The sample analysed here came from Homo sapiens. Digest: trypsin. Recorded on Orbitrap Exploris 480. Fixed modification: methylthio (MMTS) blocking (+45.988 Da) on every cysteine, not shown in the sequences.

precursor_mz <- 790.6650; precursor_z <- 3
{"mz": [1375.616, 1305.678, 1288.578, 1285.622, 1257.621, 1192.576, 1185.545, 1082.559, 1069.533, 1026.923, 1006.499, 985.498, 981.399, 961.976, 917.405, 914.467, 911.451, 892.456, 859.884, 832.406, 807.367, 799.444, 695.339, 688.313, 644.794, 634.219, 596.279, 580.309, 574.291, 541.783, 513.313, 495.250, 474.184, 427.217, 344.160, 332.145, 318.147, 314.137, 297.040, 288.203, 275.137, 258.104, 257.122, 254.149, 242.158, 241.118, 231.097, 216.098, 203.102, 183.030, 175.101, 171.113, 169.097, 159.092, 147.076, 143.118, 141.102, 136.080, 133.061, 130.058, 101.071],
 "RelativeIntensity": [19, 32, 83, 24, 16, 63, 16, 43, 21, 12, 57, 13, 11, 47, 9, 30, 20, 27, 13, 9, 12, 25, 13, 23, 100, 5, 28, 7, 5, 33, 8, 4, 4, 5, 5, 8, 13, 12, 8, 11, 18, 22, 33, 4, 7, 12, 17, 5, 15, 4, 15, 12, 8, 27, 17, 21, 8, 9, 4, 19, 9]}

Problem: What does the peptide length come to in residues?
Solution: The peptide is 20 residues long.

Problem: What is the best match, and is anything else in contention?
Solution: GLM(+15.99)CANSQQSPPLCHDYELR - 99%

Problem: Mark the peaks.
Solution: 288.203 -> y2; 580.309 -> y4; 695.339 -> y5; 832.406 -> y6; 981.399 -> y7; 1288.578 -> y10; 644.794 -> y10 2+; 1375.616 -> y11; 688.313 -> y11 2+; 859.884 -> y14 2+; 1026.923 -> y17 2+; 171.113 -> b2; 318.147 -> b3; 807.367 -> y13-H2O 2+; 254.149 -> b3-CH4SO; 474.184 -> b5-CH4SO; 634.219 -> b6-H2O; 143.118 -> a2; 101.071 -> imm(Q)

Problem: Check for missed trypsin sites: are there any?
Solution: The peptide contains none.